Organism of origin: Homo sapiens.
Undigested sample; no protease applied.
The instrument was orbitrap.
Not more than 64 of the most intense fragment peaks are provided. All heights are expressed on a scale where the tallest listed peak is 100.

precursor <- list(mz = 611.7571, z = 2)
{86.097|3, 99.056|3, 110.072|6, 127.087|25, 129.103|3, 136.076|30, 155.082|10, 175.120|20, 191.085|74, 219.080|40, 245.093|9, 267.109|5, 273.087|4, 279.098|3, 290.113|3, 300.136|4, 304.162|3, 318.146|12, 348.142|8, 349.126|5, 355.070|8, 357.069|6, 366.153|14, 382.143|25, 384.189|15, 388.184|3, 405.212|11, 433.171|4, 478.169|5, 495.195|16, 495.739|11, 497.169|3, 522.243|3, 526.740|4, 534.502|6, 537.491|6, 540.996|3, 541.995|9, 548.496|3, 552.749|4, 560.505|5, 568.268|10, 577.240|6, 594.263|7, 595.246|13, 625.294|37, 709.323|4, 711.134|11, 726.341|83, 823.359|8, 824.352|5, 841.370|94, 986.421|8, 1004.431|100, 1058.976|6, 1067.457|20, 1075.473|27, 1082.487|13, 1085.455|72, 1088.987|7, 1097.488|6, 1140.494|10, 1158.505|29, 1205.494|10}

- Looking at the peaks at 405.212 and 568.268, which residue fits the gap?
  They sit 163.056 apart, and that matches tyrosine (Y) (residue mass 163.063).

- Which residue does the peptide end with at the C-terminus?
  Arginine, R.

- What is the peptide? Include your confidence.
  * M(+15.99)AYDTGYTER (very strong, 99%)

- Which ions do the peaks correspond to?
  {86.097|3 ?, 99.056|3 ?, 110.072|6 ?, 127.087|25 ?, 129.103|3 ?, 136.076|30 imm(Y), 155.082|10 b2-CH4SO, 175.120|20 y1, 191.085|74 a2, 219.080|40 b2, 245.093|9 ?, 267.109|5 ?, 273.087|4 ?, 279.098|3 internal YD, 290.113|3 ?, 300.136|4 ?, 304.162|3 y2, 318.146|12 b3-CH4SO, 348.142|8 ?, 349.126|5 ?, 355.070|8 ?, 357.069|6 ?, 366.153|14 ?, 382.143|25 b3, 384.189|15 ?, 388.184|3 y3-NH3, 405.212|11 y3, 433.171|4 b4-CH4SO, 478.169|5 ?, 495.195|16 ?, 495.739|11 ?, 497.169|3 b4, 522.243|3 ?, 526.740|4 ?, 534.502|6 ?, 537.491|6 ?, 540.996|3 ?, 541.995|9 ?, 548.496|3 ?, 552.749|4 ?, 560.505|5 ?, 568.268|10 y4, 577.240|6 ?, 594.263|7 ?, 595.246|13 ?, 625.294|37 y5, 709.323|4 y6-NH3, 711.134|11 ?, 726.341|83 y6, 823.359|8 y7-H2O, 824.352|5 y7-NH3, 841.370|94 y7, 986.421|8 y8-H2O, 1004.431|100 y8, 1058.976|6 ?, 1067.457|20 ?, 1075.473|27 y9, 1082.487|13 ?, 1085.455|72 ?, 1088.987|7 ?, 1097.488|6 ?, 1140.494|10 ?, 1158.505|29 ?, 1205.494|10 ?}

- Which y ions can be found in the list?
  y1, y2, y3, y4, y5, y6, y7, y8 and y9.

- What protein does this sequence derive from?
  Dipeptidyl peptidase 9 (DPP9, Q86TI2), residues 760 to 769.

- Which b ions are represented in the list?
  b2, b3 and b4.